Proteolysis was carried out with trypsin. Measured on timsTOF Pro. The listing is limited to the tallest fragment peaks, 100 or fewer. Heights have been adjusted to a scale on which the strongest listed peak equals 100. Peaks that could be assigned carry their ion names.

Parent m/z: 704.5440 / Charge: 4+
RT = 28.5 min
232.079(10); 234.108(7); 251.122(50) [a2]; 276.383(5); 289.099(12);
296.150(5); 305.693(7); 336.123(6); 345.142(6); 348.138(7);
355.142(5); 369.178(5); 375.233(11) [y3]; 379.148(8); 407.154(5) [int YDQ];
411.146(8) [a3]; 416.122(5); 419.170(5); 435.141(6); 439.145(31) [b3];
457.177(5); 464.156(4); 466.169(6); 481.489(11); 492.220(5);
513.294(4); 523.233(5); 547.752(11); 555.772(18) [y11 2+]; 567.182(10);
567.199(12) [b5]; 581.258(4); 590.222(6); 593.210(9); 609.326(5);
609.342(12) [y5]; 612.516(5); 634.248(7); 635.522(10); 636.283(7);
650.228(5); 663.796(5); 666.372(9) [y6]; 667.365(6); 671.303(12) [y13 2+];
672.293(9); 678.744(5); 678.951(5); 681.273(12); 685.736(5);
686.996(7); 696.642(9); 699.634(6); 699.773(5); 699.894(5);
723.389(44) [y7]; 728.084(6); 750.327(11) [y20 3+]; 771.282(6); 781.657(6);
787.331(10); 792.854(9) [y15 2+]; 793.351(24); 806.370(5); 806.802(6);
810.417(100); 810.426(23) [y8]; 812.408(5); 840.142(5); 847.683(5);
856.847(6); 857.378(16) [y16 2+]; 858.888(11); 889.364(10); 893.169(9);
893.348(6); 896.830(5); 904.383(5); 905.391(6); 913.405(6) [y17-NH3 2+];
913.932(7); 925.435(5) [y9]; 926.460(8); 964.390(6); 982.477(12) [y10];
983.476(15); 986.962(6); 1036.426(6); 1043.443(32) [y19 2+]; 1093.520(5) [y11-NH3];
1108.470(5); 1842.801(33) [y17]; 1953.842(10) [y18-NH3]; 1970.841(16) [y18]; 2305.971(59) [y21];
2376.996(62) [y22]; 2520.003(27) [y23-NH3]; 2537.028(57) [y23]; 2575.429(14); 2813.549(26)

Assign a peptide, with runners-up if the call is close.
MFC[+57.0215]AGYDQEEKDAC[+57.0215]QGDSGGPHVTR (almost certain, 99%)

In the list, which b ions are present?
b3 and b5.

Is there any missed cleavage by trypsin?
The number of missed sites is 1: after K11.

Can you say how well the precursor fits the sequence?
The calculated m/z is 704.5431, so the error is +1.3 ppm.